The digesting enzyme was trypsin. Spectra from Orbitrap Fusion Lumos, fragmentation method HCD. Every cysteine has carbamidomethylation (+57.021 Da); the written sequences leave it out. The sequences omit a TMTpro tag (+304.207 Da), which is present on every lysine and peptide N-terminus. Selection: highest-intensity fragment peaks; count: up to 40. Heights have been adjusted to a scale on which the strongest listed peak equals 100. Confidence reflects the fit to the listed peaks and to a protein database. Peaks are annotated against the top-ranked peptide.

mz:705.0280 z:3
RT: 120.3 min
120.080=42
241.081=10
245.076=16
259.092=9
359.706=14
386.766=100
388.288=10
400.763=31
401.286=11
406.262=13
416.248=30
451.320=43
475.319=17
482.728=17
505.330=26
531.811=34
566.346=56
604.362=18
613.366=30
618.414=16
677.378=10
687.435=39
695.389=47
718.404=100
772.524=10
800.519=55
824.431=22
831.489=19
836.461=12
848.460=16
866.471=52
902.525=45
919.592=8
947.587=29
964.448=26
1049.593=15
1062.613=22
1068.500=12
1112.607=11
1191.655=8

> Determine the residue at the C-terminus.
Lysine, K.

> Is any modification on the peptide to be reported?
Yes, the peptide has phosphorylation on S4.

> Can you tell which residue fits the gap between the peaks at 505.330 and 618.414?
The gap equals 113.084 and corresponds to leucine or isoleucine (L/I), which has a residue mass of 113.084.

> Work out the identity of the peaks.
- 451.320: y1
- 566.346: y2
- 695.389: y3
- 824.431: y4
- 1068.500: y6
- 406.262: b1
- 505.330: b2
- 618.414: b3
- 677.378: y3-H2O
- 687.435: b4-H3PO4
- 800.519: b5-H3PO4
- 947.587: b6-H3PO4
- 1062.613: b7-H3PO4
- 1191.655: b8-H3PO4
- 120.080: imm F

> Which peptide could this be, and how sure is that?
TVLS(+79.97)LFDEEEDK
Posterior probability: 99%
Runners-up: none

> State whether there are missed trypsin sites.
No site was missed.